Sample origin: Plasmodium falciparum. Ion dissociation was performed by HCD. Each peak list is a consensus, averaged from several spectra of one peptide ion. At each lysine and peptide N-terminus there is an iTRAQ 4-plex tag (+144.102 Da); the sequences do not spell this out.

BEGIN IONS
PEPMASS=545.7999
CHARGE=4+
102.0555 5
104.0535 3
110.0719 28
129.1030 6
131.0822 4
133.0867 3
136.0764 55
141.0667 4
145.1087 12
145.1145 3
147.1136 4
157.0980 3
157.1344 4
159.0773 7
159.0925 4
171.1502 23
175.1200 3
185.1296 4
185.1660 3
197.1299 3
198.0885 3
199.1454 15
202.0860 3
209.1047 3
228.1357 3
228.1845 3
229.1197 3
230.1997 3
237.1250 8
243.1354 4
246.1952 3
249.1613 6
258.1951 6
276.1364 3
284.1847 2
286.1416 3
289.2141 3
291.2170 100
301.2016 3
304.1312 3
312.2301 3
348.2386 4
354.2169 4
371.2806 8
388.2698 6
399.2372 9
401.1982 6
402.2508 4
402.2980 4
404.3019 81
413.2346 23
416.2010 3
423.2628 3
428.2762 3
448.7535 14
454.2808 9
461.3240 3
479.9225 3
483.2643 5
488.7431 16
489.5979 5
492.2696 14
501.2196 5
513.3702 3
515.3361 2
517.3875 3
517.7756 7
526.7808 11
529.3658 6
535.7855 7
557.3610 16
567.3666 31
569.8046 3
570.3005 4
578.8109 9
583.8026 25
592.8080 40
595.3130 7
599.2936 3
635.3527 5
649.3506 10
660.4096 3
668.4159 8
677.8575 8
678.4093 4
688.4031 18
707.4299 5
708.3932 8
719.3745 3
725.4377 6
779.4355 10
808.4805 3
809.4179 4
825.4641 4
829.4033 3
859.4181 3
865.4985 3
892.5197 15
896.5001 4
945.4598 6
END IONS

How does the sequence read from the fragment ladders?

The neutral mass is 2179.170 Da for the 4+ precursor at m/z 545.7999.

y ions, from the C-terminus, starting at water plus a proton (19.018):
y1 291.2170: +272.1992 = K(+144.10)
y2 404.3019: +113.0849 = L/I
y3 567.3666: +163.0647 = Y
y4 668.4159: +101.0493 = T
y5 725.4377: +57.0218 = G
Going from the last y ion to the whole peptide (MH+): 1454.74 = residues not identified by this step

In the b series, reading runs from the N-terminus and begins at a proton (1.007):
b1 258.1951: +257.1878 = L/I with the terminal +144.10
b2 371.2806: +113.0855 = L/I
b3 557.3610: +186.0804 = W
b4 688.4031: +131.0421 = M
b5 825.4641: +137.0610 = H
b6 896.5001: +71.0360 = A

Joining the ladders at b 896.5001 and y 725.4377: 559.25 = residues not identified by this step

From these steps alone: LLWMHA<gap 559.25>GTYLK. Read L as L or I.

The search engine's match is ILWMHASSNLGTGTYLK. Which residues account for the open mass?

559.25: SSNLGT, 559.260 by calculation
Calculated mass 2179.170 Da; observed 2179.170 Da.

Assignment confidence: 99%
Fragment ions:
291.2170 y1
404.3019 y2
567.3666 y3
284.1847 y3²⁺
668.4159 y4
725.4377 y5
258.1951 b1
371.2806 b2
557.3610 b3
688.4031 b4
825.4641 b5
413.2346 b5²⁺
896.5001 b6
448.7535 b6²⁺
492.2696 b7²⁺
535.7855 b8²⁺
592.8080 b9²⁺
649.3506 b10²⁺
677.8575 b11²⁺
707.4299 y5-H2O
354.2169 y5-H2O²⁺
808.4805 y6-H2O
865.4985 y7-H2O
483.2643 b7-H2O²⁺
526.7808 b8-H2O²⁺
583.8026 b9-H2O²⁺
719.3745 b12-H2O²⁺
230.1997 a1
529.3658 a3
660.4096 a4
131.0822 int(AS-CO)
141.0667 int(AS-H2O)
159.0773 int(AS)
202.0860 int(SN)
209.1047 int(HA)
228.1357 int(NL)
104.0535 imm M
110.0719 imm H
136.0764 imm Y
159.0925 imm W
145.1087 tag ion